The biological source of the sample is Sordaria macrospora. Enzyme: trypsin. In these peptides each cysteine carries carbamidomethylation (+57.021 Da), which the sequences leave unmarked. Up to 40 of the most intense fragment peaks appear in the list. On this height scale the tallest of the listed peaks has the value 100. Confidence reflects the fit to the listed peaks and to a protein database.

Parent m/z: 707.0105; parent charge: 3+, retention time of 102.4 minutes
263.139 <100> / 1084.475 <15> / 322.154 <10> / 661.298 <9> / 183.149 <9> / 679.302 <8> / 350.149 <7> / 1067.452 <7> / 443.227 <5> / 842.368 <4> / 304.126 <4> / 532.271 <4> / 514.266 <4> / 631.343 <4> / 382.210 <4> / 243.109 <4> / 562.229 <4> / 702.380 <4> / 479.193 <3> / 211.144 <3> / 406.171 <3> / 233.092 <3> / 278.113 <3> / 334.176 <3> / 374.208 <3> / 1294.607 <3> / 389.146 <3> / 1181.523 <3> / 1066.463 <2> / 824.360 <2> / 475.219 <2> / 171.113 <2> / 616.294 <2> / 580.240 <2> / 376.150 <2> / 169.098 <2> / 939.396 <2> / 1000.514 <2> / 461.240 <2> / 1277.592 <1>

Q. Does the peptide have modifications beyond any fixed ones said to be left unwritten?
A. No modification to report.

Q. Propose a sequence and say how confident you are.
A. WYETVYNQPIYSAVAAPF (99%)

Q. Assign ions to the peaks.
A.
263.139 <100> [y2] / 1084.475 <15> [b8] / 322.154 <10> [a2] / 661.298 <9> [b5-H2O] / 183.149 <9> [internal-PI-CO] / 679.302 <8> [b5] / 350.149 <7> [b2] / 1067.452 <7> [b8-NH3] / 443.227 <5> [n/a] / 842.368 <4> [b6] / 304.126 <4> [n/a] / 532.271 <4> [n/a] / 514.266 <4> [n/a] / 631.343 <4> [internal-PIYSAV] / 382.210 <4> [n/a] / 243.109 <4> [internal-NQ] / 562.229 <4> [b4-H2O] / 702.380 <4> [n/a] / 479.193 <3> [b3] / 211.144 <3> [internal-PI] / 406.171 <3> [internal-YNQ] / 233.092 <3> [n/a] / 278.113 <3> [internal-YN] / 334.176 <3> [y3] / 374.208 <3> [internal-PIY] / 1294.607 <3> [b10] / 389.146 <3> [n/a] / 1181.523 <3> [b9] / 1066.463 <2> [b8-H2O] / 824.360 <2> [b6-H2O] / 475.219 <2> [n/a] / 171.113 <2> [internal-AV] / 616.294 <2> [n/a] / 580.240 <2> [b4] / 376.150 <2> [n/a] / 169.098 <2> [internal-AP] / 939.396 <2> [b7-NH3] / 1000.514 <2> [n/a] / 461.240 <2> [internal-PIYS] / 1277.592 <1> [b10-NH3]

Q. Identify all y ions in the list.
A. y2 and y3.

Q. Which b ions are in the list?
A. b2, b3, b4, b5, b6, b8, b9 and b10.

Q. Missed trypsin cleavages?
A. No site was missed.

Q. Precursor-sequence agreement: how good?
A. With a calculated m/z of 707.0106, the error comes to -0.1 ppm.